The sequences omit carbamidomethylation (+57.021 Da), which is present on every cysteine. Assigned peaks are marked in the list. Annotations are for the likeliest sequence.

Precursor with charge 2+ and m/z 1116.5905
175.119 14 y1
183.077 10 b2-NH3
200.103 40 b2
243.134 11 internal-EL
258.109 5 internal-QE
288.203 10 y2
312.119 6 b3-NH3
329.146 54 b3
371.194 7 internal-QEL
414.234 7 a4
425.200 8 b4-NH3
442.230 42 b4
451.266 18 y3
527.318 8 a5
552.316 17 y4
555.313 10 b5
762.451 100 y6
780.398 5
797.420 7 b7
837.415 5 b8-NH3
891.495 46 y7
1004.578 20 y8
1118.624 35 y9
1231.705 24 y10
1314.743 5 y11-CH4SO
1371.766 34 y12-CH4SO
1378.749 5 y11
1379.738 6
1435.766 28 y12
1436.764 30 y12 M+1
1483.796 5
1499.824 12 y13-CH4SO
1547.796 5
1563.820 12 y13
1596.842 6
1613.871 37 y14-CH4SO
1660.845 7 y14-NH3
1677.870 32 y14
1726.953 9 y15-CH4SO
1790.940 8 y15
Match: AQELINQGM(ox)LNIEPLTYIR (firm, 99%)
Mods: oxidation on M9
Formula: C98H162N26O31S
Monoisotopic mass: 2231.1620 Da
Bond coverage: 16 of 18
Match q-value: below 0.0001
Order not fixed by the main ion series: A1-Q2, P14-L15

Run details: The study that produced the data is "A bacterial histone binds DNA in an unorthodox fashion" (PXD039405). Recorded for this sample: organism: Bdellovibrio bacteriovorus; material: cells; extract: whole cell extract; method: Q Exactive, HCD, 120 min gradient. The peptides come from proteins digested with trypsin. The experiment used HCD for fragmentation.